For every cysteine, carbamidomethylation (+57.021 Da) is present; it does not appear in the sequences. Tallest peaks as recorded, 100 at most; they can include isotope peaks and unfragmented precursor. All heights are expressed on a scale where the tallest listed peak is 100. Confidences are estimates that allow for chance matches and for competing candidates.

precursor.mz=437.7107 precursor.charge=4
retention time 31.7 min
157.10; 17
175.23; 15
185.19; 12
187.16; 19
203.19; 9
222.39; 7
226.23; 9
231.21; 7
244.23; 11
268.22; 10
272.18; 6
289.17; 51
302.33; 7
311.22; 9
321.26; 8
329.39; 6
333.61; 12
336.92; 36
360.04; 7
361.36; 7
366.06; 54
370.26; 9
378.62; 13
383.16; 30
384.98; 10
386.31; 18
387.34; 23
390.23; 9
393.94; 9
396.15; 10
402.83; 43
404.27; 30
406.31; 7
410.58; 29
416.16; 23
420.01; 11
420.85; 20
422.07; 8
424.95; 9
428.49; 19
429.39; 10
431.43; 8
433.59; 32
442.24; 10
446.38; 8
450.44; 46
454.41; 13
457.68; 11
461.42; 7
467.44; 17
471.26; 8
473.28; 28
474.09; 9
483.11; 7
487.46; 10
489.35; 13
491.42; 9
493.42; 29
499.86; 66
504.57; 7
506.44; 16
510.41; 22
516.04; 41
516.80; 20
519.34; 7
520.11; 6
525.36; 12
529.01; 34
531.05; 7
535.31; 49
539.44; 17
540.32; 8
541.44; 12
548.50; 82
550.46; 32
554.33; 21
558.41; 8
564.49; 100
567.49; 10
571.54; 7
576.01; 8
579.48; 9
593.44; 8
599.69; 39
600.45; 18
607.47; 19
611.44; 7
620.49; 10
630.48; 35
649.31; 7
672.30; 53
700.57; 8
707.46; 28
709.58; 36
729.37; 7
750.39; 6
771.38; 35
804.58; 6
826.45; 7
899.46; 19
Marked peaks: y1 +R (175.23) | y2 +N (289.17) | y3 +D (404.27) | y4 +M (535.31) | y5 +H (672.30) | y6 +V (771.38) | y7 +K (899.46) | y7 2+ (450.44) | y8 2+ +V (499.86) | y9 2+ +T (550.46) | y10 2+ +C (630.48) | y12 2+ +GT (709.58) | y13 3+ +K (516.04) | b6 (649.31) | b7 +T (750.39) | b11 2+ (607.47) | y2-NH3 (272.18) | b5-H2O (471.26) | b9 2+ or b5 (489.35) | precursor-H2O 4+ (433.59)
Rank 1: SDKGTCTVKVHMDNR (very strong)
PTMs: only the fixed ones; Chemical formula: C69H118N24O25S2; Monoisotopic mass: 1746.8141 Da; Mass error: -0.3 ppm; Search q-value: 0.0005; Organism: Pogona vitticeps

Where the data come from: Sample species: Pogona vitticeps. Peptides were produced with trypsin as the protease. Spectrometer: Orbitrap Fusion Lumos. Fragment m/z values are accurate only to about 0.5.